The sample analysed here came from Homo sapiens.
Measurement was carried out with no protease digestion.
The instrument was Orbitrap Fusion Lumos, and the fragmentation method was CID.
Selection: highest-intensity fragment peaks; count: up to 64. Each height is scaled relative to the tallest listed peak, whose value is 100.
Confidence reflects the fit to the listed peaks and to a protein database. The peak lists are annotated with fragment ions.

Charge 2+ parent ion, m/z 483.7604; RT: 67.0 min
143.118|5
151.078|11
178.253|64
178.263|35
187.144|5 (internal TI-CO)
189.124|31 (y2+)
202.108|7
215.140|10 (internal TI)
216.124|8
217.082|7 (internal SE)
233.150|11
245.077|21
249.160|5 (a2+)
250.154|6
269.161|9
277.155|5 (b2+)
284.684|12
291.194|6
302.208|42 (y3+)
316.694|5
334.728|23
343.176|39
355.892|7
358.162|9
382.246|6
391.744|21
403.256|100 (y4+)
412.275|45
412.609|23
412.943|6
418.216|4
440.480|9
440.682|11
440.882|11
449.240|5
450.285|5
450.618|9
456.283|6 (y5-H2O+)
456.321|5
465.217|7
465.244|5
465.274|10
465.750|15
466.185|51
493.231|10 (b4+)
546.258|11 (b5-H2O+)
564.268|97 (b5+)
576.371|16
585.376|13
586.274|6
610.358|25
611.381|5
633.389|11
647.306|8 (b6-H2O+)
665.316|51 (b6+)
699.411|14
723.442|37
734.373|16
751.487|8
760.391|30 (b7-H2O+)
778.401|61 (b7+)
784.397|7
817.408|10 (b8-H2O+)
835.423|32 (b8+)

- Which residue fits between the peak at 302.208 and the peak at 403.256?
  With a residue mass of 101.048, threonine (T) matches the gap of 101.048.

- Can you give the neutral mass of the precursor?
  Take the m/z, subtract 1.00728, multiply what remains by 2, and you get 965.506 Da.

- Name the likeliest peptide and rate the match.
  1) YLSEATIGL (firm, 98%)

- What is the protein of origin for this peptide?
  GDP-Man:Man(3)GlcNAc(2)-PP-Dol alpha-1,2-mannosyltransferase (ALG11, Q2TAA5), residues 384 to 392.

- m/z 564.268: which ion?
  The peak at m/z 564.268 is the ion b5+, which here means the first 5 residues (YLSEA), charge 1+.

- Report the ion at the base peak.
  m/z 403.256 represents y4+, namely the last 4 residues (TIGL), charge 1+.